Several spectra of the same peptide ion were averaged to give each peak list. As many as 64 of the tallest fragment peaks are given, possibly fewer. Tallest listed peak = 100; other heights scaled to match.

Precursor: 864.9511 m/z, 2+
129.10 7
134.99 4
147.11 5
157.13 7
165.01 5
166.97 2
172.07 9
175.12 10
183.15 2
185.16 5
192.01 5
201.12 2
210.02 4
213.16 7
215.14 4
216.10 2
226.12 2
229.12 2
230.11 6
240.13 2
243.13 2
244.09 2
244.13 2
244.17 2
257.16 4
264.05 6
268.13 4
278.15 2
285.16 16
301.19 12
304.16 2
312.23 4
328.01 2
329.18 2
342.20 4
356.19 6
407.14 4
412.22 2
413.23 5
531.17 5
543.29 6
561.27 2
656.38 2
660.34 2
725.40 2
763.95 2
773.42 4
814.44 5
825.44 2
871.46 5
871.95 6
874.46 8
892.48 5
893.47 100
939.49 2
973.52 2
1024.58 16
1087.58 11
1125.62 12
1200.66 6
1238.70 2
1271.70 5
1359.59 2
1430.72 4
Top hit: NGLAC[Dioxidation]ITPISALNQPGK 0.99
Molecular formula: C73H125N21O25S
Explained intensity: 28%
Bond coverage: 11 of 16
Species: Escherichia coli
Peaks accounted for: 147.11 y1 | 301.19 y3 | 543.29 y5 | 656.38 y6 | 814.44 y8 | 1024.58 y10 | 1125.62 y11 | 1238.70 y12 | 172.07 b2 | 285.16 b3 | 356.19 b4 | 129.10 y1-H2O | 412.22 y4-NH3 | 268.13 b3-NH3 | 257.16 a3

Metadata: Taxon: Escherichia coli. Fragmentation by HCD.